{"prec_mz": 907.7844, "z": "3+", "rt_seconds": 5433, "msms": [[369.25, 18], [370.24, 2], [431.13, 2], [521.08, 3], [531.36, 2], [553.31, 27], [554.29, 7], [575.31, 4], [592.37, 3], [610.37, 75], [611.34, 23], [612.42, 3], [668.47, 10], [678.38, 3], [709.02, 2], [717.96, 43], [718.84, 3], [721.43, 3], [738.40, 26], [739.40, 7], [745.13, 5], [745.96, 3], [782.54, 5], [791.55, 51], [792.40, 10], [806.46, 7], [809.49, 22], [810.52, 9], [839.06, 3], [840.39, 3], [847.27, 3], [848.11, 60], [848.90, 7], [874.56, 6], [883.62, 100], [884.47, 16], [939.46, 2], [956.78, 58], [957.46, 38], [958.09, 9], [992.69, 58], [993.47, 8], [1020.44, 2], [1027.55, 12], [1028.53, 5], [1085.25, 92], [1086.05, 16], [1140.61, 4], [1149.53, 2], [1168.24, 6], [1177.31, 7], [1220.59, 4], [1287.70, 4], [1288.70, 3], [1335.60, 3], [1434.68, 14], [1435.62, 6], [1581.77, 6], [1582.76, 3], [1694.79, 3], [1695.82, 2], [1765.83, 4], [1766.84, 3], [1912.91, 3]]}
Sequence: (tmtpro)-AEEGDVDEADVFLAFAQGPSPPR [99%]
Error: +2.2 ppm; Protein match: Small integral membrane protein 40 (SMIM40, Q5STR5); Residues: 2-24; Precursor neutral mass: 2720.331 Da; Order not shown by the fragments: A1-D5, V6-D7, P19-S20, P21-R23
Annotated peaks: 369.25: y3; 370.24: y3 M+1; 553.31: y5; 554.29: y5 M+1; 592.37: y6-H2O; 610.37: y6; 611.34: y6 M+1; 668.47: b10^2; 709.02: b11-H2O^2; 717.96: b11^2; 721.43: y7-NH3; 738.40: y7; 739.40: y7 M+1; 782.54: b12-H2O^2; 791.55: b12^2; 806.46: b5; 809.49: y8; 810.52: y8 M+1; 839.06: b13-H2O^2; 848.11: b13^2; 874.56: b14-H2O^2; 883.62: b14^2; 939.46: y9-NH3; 956.78: b15^2; 992.69: b16^2; 1020.44: b7; 1027.55: y10; 1028.53: y10 M+1; 1085.25: b18^2; 1140.61: y11; 1149.53: b8; 1168.24: b20-H2O^2; 1177.31: b20^2; 1220.59: b9; 1287.70: y12; 1288.70: y12 M+1; 1335.60: b10; 1434.68: b11; 1435.62: b11 M+1; 1581.77: b12; 1582.76: b12 M+1; 1694.79: b13; 1695.82: b13 M+1; 1765.83: b14; 1766.84: b14 M+1; 1912.91: b15

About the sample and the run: Sample origin: Homo sapiens. Recorded for this sample: material: retina (macular punch inferior to fovea); mixed in multiplex: post-mortem interval 12 h and 18 h, 7 donors; fraction: high pH fraction 20% acetonitrile. The digest was prepared with trypsin. How were the spectra acquired? On Orbitrap Eclipse, using CID. Expect fragment mass errors of up to 0.5 m/z.